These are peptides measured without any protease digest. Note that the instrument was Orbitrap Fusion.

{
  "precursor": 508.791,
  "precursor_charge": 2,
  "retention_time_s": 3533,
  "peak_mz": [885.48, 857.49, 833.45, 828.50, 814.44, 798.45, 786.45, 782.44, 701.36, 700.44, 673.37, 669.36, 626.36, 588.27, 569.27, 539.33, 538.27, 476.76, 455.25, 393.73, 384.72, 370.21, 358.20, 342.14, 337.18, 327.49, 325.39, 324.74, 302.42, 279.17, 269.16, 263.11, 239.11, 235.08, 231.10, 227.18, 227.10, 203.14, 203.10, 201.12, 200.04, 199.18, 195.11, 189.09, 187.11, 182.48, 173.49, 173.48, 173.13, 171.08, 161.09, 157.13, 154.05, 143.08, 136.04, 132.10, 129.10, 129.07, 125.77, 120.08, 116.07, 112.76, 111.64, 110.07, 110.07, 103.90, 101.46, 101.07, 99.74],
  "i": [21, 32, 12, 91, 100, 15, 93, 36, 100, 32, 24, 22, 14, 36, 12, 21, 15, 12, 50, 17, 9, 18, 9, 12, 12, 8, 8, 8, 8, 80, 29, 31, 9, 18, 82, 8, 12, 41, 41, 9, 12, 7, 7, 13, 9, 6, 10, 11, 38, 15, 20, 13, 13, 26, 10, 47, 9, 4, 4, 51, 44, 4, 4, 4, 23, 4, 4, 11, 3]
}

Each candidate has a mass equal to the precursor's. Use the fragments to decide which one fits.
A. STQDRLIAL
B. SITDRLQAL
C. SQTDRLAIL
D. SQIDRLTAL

Pick A, STQDRLIAL. Matched ions (b and y): 9 for A, 5 for B, 5 for C and 4 for D.

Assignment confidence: confident, 99%
Peak assignments:
mz,ion
101.07,Q immonium
132.10,y1
161.09,a2
171.08,b2-H2O
189.09,b2
203.14,y2
588.27,b5
673.37,a6
700.44,y6
701.36,b6
786.45,a7
814.44,b7
828.50,y7
857.49,a8
885.48,b8